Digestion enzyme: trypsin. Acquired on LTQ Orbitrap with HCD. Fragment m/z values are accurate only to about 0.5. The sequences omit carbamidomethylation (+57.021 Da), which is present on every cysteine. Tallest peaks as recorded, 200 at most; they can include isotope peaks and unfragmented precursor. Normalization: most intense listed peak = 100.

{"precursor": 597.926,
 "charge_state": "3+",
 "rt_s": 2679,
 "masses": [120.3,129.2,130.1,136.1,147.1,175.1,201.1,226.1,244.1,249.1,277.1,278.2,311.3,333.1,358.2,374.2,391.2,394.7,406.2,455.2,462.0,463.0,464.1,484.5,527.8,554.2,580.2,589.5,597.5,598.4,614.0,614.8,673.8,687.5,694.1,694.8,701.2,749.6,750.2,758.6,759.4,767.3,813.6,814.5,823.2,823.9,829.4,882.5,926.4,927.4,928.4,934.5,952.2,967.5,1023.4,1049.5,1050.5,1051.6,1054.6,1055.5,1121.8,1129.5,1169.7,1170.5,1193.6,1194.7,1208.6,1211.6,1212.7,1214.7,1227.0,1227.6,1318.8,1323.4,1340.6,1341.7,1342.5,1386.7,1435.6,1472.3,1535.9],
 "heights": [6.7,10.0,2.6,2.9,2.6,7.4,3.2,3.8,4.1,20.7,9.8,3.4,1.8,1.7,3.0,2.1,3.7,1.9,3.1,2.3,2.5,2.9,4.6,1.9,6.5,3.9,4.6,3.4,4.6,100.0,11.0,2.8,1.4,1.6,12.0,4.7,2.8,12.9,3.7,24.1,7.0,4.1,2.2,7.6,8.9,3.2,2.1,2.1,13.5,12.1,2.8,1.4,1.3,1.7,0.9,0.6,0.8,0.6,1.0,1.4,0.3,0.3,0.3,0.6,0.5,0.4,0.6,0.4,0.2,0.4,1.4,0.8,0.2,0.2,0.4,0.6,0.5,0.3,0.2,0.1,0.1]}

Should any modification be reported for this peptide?
The answer is no.

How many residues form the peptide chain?
The peptide has 14 residues.

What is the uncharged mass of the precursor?
Mass (neutral) 1790.756 Da, computed as (m/z − 1.00728) × 3.

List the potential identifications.
FEECGDKPQFYTDR
How sure: 99%

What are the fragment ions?
136.1 imm(Y)
175.1 y1
249.1 a2
277.1 b2
374.2 y3-17
391.2 y3
406.2 b3
463.0 y11^3
464.1 y7^2
527.8 y8^2
554.2 y4
614.0 y10^2
694.1 y11^2
758.6 y12^2
823.2 y13^2
829.4 y6
926.4 y7
1054.6 y8
1169.7 y9
1208.6 y10-18
1386.7 y11